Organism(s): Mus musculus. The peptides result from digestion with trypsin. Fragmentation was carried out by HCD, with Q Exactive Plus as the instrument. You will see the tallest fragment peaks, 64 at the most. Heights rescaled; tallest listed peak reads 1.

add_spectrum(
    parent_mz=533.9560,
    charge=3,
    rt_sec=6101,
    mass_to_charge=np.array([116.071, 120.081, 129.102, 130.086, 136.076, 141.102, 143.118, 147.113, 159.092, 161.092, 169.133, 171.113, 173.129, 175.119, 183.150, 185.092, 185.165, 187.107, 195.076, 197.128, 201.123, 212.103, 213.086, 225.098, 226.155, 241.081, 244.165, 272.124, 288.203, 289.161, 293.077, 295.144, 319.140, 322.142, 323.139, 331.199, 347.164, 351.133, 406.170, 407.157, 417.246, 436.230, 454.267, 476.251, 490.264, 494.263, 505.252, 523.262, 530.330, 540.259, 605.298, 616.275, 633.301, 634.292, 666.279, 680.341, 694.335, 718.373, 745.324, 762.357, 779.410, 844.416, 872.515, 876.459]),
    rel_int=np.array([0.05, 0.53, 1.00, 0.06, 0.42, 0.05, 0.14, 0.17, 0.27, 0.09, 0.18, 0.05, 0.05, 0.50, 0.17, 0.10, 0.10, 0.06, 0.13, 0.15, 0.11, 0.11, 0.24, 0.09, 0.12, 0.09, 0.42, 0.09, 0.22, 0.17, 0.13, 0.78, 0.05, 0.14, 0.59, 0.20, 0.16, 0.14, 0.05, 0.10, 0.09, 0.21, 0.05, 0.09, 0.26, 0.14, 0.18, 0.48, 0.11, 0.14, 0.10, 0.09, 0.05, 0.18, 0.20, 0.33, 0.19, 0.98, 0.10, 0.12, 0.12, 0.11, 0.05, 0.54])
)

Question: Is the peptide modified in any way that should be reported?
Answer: No modification to report.

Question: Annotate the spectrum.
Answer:
129.102,y(1)-H2O
718.373,b(13)-H2O++
876.459,y(7)
244.165,y(2)
136.076,imm Y
680.341,y(5)
159.092,imm W
331.199,y(3)
147.113,y(1)
494.263,y(4)
195.076,b(2)-NH3
779.410,y(6)
226.155,y(2)-H2O
212.103,b(2)
272.124,int. DVG
476.251,y(4)-H2O
130.086,y(1)-NH3
633.301,int. PVWYS

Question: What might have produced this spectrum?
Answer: NPDVGLKPVWYSPK
ID confidence: 99%

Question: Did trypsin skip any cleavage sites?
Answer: Zero missed sites.

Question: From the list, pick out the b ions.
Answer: b2.